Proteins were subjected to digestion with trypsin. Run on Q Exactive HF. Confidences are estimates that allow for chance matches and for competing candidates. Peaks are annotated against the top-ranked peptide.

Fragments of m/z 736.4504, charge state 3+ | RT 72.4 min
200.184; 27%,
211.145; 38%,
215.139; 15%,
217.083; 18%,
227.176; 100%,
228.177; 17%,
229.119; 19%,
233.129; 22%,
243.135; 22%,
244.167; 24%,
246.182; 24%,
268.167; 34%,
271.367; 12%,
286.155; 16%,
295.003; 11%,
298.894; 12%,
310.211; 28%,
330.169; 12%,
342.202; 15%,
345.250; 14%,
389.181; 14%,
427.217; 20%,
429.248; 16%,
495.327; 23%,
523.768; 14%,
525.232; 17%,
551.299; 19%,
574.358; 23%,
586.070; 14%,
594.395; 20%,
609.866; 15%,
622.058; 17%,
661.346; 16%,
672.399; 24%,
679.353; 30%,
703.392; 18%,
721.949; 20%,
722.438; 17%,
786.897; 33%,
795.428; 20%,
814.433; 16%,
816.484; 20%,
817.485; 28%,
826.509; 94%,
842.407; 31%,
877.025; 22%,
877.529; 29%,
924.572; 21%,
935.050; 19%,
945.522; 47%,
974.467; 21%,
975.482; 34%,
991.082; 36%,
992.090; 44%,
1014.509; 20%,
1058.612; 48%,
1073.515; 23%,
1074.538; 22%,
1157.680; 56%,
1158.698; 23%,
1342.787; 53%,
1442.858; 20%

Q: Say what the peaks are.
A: 227.18 = b2; 246.18 = y2; 310.21 = int(PIV); 330.17 = int(LDT); 342.20 = int(LLD); 345.25 = y3; 427.22 = int(LDTP); 495.33 = int(PIVK[Carbamidomethyl]); 574.36 = y6; 594.40 = int(PIVK[Carbamidomethyl]V); 703.39 = y7; 816.48 = y8; 817.49 = b14(2+); 826.51 = y15(2+); 877.03 = y16(2+); 877.53 = y16(2+)+i; 945.52 = y9; 991.08 = y18(2+); 1058.61 = y10; 1157.68 = y11; 1342.79 = y12

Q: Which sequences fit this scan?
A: LLLDTPIVK[Carbamidomethyl]VIELEGTAVVK (confidence 90%)

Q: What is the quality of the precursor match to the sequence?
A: The calculated m/z comes out at 736.4469, for an error of +4.8 ppm.

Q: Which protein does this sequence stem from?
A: Apolipophorin (Q68YP1), residues 482 to 501 (other genes whose proteins hold it: 1).

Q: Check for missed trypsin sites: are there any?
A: There are none.

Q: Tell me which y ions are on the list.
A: y2, y3, y6, y7, y8, y9, y10, y11, y12, y15, y16 and y18.